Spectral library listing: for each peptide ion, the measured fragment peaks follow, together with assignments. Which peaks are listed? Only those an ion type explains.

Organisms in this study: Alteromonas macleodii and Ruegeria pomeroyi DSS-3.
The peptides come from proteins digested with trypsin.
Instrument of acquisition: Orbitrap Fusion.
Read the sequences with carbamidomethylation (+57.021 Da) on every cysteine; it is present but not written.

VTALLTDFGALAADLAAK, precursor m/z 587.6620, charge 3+
[155.081, 32] = internal TA-H2O
[157.134, 191] = internal AL-CO
[173.092, 58] = internal TA
[173.129, 214] = a2
[183.113, 216] = b2-H2O
[185.128, 301] = internal AL
[201.123, 284] = b2
[205.099, 40] = internal FG
[218.150, 223] = y2
[235.108, 51] = internal DF-CO
[254.150, 287] = b3-H2O
[258.109, 188] = internal AAD
[263.102, 39] = internal DF
[272.161, 148] = b3
[286.177, 40] = internal TAL
[289.187, 272] = y3
[300.156, 182] = internal ADL
[320.126, 46] = internal DFG
[330.167, 41] = internal LTD
[357.249, 78] = a4
[371.194, 221] = internal LAAD
[385.246, 243] = b4
[399.260, 52] = internal TALL
[402.272, 362] = y4
[498.332, 56] = b5
[517.299, 221] = y5
[659.372, 1000] = y7
[714.404, 169] = b7
[772.451, 466] = y8
[900.509, 181] = y10
P(correct): 99%

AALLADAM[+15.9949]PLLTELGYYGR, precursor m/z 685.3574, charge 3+
[175.119, 513] = y1
[256.164, 747] = b3
[258.108, 141] = internal ADA
[395.201, 129] = y3
[405.141, 123] = internal ADAM[+15.9949]
[615.284, 1000] = y5
[728.369, 757] = y6
[857.417, 177] = y7
[958.465, 440] = y8
[1071.544, 468] = y9
[1281.675, 188] = y11
P(correct): 98%

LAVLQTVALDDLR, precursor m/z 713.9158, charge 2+
[157.133, 291] = a2
[158.092, 43] = y1-NH3
[171.112, 72] = internal AV
[173.128, 459] = internal TV-CO
[175.119, 218] = y1
[185.128, 1000] = b2
[185.164, 131] = internal VL-CO
[201.123, 239] = internal TV
[212.103, 100] = internal QT-H2O
[213.159, 110] = internal VL
[230.113, 60] = internal QT
[242.150, 195] = internal LQ
[271.174, 52] = y2-NH3
[272.160, 60] = internal TVA
[284.196, 750] = b3
[288.202, 939] = y2
[325.186, 107] = internal LQT-H2O
[341.218, 74] = internal VLQ
[343.197, 49] = internal LQT
[369.285, 90] = a4
[397.282, 86] = b4
[403.229, 258] = y3
[506.774, 74] = y9-H2O++
[518.256, 121] = y4
[613.343, 49] = y11-NH3++
[631.339, 200] = y5
[702.376, 615] = y6
[801.445, 405] = y7
[902.492, 829] = y8
[1012.537, 133] = y9-H2O
[1013.529, 285] = y9-NH3
[1030.551, 611] = y9
[1126.616, 55] = y10-NH3
[1143.635, 462] = y10
[1242.703, 82] = y11
P(correct): 99%

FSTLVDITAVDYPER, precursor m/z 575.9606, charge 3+
[158.092, 45] = y1-NH3
[171.112, 137] = internal AV
[173.092, 145] = internal TA
[175.119, 601] = y1
[187.144, 150] = internal TL-CO
[189.086, 43] = internal ST
[197.128, 102] = internal TL-H2O
[201.125, 145] = internal DI-CO
[207.113, 151] = a2
[215.102, 87] = internal VD
[215.138, 166] = internal TL
[227.102, 81] = internal PE
[229.118, 72] = internal DI
[235.107, 113] = b2
[286.139, 39] = internal AVD
[304.159, 202] = y2
[312.155, 90] = internal DIT-H2O
[318.146, 163] = b3-H2O
[328.187, 64] = internal LVD
[330.165, 69] = internal DIT
[336.155, 42] = b3
[384.188, 263] = y3-NH3
[401.212, 417] = y3
[429.234, 69] = internal TLVD
[431.231, 83] = b4-H2O
[564.277, 1000] = y4
[663.333, 121] = b6
[679.302, 701] = y5
[778.370, 355] = y6
[849.406, 299] = y7
[950.455, 172] = y8
P(correct): 99%